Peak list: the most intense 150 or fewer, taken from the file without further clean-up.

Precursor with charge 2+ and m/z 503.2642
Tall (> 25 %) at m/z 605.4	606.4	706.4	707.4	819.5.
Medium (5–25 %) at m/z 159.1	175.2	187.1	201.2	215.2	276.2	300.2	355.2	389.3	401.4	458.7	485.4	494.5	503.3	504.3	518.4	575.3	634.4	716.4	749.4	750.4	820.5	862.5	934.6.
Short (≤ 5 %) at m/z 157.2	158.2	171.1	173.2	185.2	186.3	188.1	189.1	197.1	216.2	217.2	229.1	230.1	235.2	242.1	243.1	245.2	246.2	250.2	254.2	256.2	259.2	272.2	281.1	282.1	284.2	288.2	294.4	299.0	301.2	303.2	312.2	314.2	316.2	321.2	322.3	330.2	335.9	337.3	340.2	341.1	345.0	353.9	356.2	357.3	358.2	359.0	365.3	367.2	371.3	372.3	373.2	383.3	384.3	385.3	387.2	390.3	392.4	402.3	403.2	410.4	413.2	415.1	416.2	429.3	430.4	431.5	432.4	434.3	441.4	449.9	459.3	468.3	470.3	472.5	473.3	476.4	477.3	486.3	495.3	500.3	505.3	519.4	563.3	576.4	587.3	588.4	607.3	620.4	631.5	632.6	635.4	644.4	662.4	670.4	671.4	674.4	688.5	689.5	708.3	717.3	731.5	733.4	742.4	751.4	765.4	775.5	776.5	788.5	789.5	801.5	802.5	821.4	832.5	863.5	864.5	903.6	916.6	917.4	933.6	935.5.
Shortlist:
  ADLTSELTR (confidence 0.99)
Mods: none
Elemental formula: C41H72N12O17
Calculated mass: 1004.5138 Da
Precursor error: +0.0 ppm
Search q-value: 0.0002
Precursor neutral mass: 1004.514 Da
Annotated peaks: 159.1 is a2, 175.2 is y1, 187.1 is b2, 259.2 is y2-NH3, 272.2 is a3, 276.2 is y2, 300.2 is b3, 372.3 is y3-NH3, 383.3 is b4-H2O, 389.3 is y3, 390.3 is y3 isotope, 401.4 is b4 or y7-H2O^2+, 500.3 is y4-H2O, 518.4 is y4, 519.4 is y4 isotope, 587.3 is y5-H2O, 605.4 is y5, 606.4 is y5 isotope, 688.5 is y6-H2O, 706.4 is y6, 707.4 is y6 isotope, 801.5 is y7-H2O, 819.5 is y7, 820.5 is y7 isotope, 934.6 is y8, 935.5 is y8 isotope

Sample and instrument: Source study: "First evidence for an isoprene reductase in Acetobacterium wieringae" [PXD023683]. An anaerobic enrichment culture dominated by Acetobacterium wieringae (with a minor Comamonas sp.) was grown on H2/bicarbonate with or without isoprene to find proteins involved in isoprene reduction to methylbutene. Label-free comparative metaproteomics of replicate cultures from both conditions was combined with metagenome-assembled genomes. Sample conditions: organism: enrichment culture (Acetobacterium wieringae and Comamonas sp.); material: cells; medium: H2/bicarbonate minimal medium; treatment: no isoprene; time: 10 days. Proteins were subjected to digestion with trypsin. Instrument: Orbitrap Fusion Lumos (fragmentation by HCD). Fragments were measured at unit resolution, so match them within 0.5 m/z.